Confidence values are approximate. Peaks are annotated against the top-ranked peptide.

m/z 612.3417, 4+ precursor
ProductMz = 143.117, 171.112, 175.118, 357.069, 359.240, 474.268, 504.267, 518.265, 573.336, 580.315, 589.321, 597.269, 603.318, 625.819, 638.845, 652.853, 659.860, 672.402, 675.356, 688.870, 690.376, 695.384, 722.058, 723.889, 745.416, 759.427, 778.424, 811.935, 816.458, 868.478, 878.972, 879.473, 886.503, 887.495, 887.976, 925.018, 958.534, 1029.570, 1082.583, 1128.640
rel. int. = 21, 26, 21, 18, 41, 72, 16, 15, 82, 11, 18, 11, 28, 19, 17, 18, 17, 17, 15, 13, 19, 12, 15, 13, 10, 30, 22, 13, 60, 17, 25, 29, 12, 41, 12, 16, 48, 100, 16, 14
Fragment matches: 175.12 -> y1, 359.24 -> y3, 474.27 -> y4, 573.34 -> y5, 672.40 -> y6, 816.46 -> y8, 887.50 -> y9, 958.53 -> y10, 1029.57 -> y11, 1128.64 -> y12, 690.38 -> y14^2+, 811.94 -> y16^2+, 868.48 -> y17^2+, 925.02 -> y18^2+, 778.42 -> y24^3+, 171.11 -> b2, 659.86 -> b13^2+, 887.98 -> b19^2+, 580.32 -> b7-H2O, 878.97 -> b19-H2O^2+, 143.12 -> a2, 879.47 -> b19-H2O^2+ isotope
Best hit: LGLGDAALIKDNHVAAAGSVVDALR
P(correct): 0.99
Mods: none
Mass error: +1.5 ppm
Intensity explained: 71%
Backbone bonds with an ion: 16 of 24
Protein: Nicotinate-nucleotide pyrophosphorylase [carboxylating] (nadC, P9WJJ7)
Position in protein: 163-187
Species: Mycobacterium tuberculosis
Precursor neutral mass: 2445.338 Da
Order not fixed by the main ion series: L3-A7, K10-D11, N12-H13, G18-S19, A23-L24

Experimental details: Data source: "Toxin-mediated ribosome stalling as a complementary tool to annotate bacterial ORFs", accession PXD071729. Material from Mycobacterium tuberculosis H37Rv was analysed. Proteolysis: trypsin. MS/MS acquired on Orbitrap Eclipse.